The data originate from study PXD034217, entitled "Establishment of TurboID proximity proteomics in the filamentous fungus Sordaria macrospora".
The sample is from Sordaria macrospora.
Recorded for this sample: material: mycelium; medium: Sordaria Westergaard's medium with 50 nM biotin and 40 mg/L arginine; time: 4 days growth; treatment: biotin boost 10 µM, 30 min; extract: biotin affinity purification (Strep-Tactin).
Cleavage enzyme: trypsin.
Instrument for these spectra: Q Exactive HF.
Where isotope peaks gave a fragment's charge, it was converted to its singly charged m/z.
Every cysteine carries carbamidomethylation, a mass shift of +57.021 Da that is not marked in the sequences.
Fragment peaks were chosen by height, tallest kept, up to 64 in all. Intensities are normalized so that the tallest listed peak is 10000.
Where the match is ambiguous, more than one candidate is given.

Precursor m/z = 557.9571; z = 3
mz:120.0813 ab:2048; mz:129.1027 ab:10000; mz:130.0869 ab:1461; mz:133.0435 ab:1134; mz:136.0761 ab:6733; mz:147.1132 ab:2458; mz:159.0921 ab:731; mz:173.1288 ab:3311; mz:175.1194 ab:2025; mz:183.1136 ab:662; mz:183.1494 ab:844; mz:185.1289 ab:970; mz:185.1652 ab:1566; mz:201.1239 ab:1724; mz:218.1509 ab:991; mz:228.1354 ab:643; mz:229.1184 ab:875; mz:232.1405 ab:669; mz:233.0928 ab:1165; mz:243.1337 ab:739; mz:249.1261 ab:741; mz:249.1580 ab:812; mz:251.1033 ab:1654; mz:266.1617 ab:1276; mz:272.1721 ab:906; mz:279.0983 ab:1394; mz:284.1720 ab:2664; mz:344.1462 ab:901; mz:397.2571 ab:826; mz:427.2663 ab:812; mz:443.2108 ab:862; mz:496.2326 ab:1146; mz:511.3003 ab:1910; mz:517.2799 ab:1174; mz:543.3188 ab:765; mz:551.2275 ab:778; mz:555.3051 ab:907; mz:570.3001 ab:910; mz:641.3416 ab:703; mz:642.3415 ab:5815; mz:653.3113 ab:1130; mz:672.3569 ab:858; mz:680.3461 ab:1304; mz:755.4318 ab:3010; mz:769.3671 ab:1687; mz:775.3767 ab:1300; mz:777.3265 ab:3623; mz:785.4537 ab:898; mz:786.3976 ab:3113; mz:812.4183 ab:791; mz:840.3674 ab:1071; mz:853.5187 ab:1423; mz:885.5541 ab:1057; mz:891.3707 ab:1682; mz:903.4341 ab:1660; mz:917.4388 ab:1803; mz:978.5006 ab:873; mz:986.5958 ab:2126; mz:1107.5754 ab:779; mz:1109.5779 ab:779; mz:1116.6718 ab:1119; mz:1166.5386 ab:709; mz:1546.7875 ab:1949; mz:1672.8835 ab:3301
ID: KTALEENMLMNLHK
Est. probability: 99%
Theoretical neutral mass: 1670.8484 Da; Backbone bonds with an ion: 9 of 13; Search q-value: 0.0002; Residues whose order the peaks leave open: K1-E5
Fragment assignments: 129.1027: y1-H2O, 130.0869: y1-NH3, 147.1132: y1, 266.1617: y2-H2O, 284.1720: y2, 397.2571: y3, 496.2326: int(MNLH), 511.3003: y4, 543.3188: b5, 642.3415: y5, 672.3569: b6, 755.4318: y6, 769.3671: b7-NH3, 786.3976: b7, 917.4388: b8